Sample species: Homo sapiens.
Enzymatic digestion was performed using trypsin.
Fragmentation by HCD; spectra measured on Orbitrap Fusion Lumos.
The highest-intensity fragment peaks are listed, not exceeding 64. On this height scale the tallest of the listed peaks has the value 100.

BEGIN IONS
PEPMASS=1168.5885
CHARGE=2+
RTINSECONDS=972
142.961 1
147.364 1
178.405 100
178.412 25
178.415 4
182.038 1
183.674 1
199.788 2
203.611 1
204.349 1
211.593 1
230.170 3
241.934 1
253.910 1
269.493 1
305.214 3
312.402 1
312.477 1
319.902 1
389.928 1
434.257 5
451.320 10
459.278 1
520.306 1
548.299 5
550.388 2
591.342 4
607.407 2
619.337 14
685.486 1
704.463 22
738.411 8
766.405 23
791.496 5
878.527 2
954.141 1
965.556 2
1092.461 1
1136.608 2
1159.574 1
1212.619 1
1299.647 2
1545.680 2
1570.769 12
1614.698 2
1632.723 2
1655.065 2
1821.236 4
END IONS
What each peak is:
mz,ion
451.32,y1
550.39,y2
607.41,y3
704.46,y4
791.50,y5
878.53,y6
965.56,y7
1212.62,y9
1299.65,y10
1570.77,y13
434.26,b1
548.30,b2
619.34,b3
766.41,b4
1545.68,b12
1632.72,b13
1614.70,b13-H2O
520.31,a2
591.34,a3
738.41,a4
1159.57,precursor-H2O(2+)
305.21,tag ion
Proposed sequence: [TMTpro]-ENAFPSSSSC[Carbamidomethyl]SSSPGVK[TMTpro] (very high, 99%)
Formula: C86[13C]14H160N22[15N]4O35S
Monoisotopic mass: 2335.1611 Da
Precursor error: +0.6 ppm
Bonds covered: 13 of 16
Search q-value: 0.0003
Organism: Homo sapiens